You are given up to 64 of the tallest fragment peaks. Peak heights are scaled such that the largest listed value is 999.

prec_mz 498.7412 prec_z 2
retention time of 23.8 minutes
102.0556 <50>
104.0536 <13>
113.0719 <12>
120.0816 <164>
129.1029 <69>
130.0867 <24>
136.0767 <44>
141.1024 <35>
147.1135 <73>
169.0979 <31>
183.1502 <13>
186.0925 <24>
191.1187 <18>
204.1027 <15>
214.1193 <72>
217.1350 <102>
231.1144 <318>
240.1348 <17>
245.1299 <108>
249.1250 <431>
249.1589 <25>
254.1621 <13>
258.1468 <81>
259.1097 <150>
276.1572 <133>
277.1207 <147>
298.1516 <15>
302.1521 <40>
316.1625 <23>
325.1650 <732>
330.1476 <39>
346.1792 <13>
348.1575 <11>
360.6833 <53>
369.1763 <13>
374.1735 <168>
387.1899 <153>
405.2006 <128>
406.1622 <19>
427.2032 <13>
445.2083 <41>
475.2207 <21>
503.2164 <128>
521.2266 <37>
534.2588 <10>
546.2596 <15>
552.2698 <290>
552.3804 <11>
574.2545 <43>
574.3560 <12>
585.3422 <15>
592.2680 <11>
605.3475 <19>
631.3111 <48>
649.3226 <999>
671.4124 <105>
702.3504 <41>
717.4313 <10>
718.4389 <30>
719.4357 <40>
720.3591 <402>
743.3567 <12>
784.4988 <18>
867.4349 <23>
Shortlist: {"EFAPFEEK": 0.99}
Formula: C47H65N9O15 | Theoretical neutral mass: 995.4600 Da | Bond coverage: 7 of 7 | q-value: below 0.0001 | Measured neutral mass: 995.468 Da | Order taken from the database: none
Assignments: 147.11 y1 +K, 276.16 y2 +E, 405.20 y3 +E, 552.27 y4 +F, 649.32 y5 +P, 325.17 y5^2, 720.36 y6 +A, 360.68 y6^2, 867.43 y7 +F, 277.12 b2 +EF, 348.16 b3 +A, 445.21 b4 +P, 129.10 y1-H2O, 130.09 y1-NH3, 258.15 y2-H2O, 387.19 y3-H2O, 534.26 y4-H2O, 631.31 y5-H2O, 316.16 y5-H2O^2, 702.35 y6-H2O, 259.11 b2-H2O, 330.15 b3-H2O, 427.20 b4-H2O, 102.06 a1, 249.13 a2, 141.10 int. AP-CO, 169.10 int. AP, 217.14 int. PF-CO, 245.13 int. PF, 374.17 int. PFE, 406.16 int. FEE, 503.22 int. PFEE, 120.08 Imm-F

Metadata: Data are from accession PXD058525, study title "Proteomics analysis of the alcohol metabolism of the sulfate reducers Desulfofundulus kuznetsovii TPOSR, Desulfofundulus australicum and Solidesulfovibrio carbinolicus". Sample details: material: cells; genotype: wild type; treatment: electron donor: ethanol; dose: 20 mM; medium: sulfate basal medium with cobalt and vitamin B12; time: mid-exponential phase. The peptides result from digestion with trypsin. Instrument and fragmentation method: Orbitrap Exploris 480, HCD.